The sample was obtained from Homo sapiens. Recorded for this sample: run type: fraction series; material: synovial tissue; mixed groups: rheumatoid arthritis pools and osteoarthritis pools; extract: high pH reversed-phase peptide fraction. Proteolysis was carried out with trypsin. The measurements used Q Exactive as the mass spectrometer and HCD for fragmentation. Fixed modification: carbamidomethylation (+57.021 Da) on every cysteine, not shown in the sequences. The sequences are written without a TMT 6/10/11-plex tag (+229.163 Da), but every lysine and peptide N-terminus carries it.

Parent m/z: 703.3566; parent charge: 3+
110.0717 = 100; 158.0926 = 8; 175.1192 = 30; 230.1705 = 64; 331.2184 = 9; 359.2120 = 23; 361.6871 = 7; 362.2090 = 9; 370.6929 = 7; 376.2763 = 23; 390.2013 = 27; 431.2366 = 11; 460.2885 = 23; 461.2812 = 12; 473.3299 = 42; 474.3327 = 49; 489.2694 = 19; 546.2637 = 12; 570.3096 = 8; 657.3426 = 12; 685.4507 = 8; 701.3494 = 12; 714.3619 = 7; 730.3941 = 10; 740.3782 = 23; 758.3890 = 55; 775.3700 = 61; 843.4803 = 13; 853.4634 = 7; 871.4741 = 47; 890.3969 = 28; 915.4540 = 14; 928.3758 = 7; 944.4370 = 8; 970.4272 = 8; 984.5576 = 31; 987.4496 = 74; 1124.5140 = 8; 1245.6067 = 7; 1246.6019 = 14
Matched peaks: 175.1192 y1 +R, 431.2366 y4 +QGA, 775.3700 y8, 890.3969 y9 +N(deam), 987.4496 y10 +P, 1124.5140 y11 +H, 359.2120 b1 +E, 570.3096 b3 +PN, 657.3426 b4 +S, 758.3890 b5 +T, 871.4741 b6 +I, 984.5576 b7 +L, 158.0926 y1-NH3, 970.4272 y10-NH3, 740.3782 b5-H2O, 853.4634 b6-H2O, 331.2184 a1, 730.3941 a5, 843.4803 a6, 110.0717 Imm-H, 230.1705 intact tag
Peptide matches:
  EPNSTILHPN(deam)GGTEQGAR, confident, 99%
Modified residues: deamidation on N10
Molecular formula: C85[13C]4H143N26[15N]O32
Precursor error: -0.8 ppm
Species: Homo sapiens
Precursor neutral mass: 2107.048 Da
Stretches of unproven order: P2-N3, G11-E14, Q15-A17